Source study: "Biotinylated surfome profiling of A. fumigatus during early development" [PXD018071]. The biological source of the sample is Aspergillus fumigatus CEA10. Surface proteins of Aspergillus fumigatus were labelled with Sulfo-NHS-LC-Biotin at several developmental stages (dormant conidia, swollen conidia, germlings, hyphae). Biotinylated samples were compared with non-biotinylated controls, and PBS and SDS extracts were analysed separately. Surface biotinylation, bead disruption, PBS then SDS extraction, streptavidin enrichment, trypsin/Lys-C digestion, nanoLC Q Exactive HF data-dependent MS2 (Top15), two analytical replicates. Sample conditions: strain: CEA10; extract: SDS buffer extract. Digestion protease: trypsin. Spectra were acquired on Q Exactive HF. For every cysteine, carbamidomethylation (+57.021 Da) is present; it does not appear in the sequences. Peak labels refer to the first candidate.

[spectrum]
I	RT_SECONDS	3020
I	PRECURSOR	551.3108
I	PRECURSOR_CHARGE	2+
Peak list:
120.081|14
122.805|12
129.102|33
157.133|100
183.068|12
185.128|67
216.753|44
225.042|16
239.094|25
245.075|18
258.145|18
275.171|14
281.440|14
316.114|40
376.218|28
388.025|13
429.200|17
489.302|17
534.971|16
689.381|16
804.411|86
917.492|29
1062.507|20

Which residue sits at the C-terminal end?
The residue is lysine (K).

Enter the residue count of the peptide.
Residue count: 10.

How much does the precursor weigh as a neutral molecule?
The expression (m/z − 1.00728) × 2 evaluates to 1100.607 Da.

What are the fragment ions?
  129.102 y1-H2O
  157.133 a2
  185.128 b2
  245.075 int. DE
  258.145 y2-NH3
  275.171 y2
  316.114 int. DEA
  376.218 y3
  429.200 int. IDEA
  489.302 y4
  689.381 y6
  804.411 y7
  917.492 y8

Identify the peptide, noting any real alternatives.
ALIDEALTQK - 0.99